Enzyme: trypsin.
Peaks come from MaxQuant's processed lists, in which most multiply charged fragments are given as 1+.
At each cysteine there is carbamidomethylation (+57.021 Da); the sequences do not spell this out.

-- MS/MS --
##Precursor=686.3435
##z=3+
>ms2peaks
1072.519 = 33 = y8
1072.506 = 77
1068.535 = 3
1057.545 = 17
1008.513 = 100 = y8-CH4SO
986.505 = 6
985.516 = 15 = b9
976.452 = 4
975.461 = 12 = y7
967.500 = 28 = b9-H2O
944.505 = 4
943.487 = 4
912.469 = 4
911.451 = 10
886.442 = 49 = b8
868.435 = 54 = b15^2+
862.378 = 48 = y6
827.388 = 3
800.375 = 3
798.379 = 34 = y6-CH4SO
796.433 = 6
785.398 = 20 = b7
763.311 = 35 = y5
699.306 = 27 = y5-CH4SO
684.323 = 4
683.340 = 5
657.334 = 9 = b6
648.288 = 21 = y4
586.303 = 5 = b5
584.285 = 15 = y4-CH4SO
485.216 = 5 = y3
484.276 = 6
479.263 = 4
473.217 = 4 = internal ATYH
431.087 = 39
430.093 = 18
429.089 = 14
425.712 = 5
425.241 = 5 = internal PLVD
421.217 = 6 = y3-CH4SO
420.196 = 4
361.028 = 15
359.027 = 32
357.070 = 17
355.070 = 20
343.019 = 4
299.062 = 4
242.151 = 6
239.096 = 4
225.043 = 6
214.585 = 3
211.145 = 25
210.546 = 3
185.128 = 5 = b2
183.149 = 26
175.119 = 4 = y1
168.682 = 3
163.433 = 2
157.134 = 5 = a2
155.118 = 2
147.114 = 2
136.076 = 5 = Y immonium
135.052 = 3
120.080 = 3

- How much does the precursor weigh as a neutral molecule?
  Computed: 2056.009 Da. Method: (m/z − 1.00728) × 3.

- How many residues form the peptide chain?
  Residue count: 17.

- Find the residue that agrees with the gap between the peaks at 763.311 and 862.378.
  The residue mass of valine (V) is 99.068, which matches the gap of 99.067.

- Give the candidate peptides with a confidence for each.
  LATYHAQTVPLVDYYM[+15.9949]R (near certain, 99%)

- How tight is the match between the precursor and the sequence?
  We calculate m/z 686.3435, so the error is -0.1 ppm.

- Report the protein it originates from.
  Adenylate kinase (LOC113496813, A0A7E5VUG2, Trichoplusia ni), residues 190 to 206.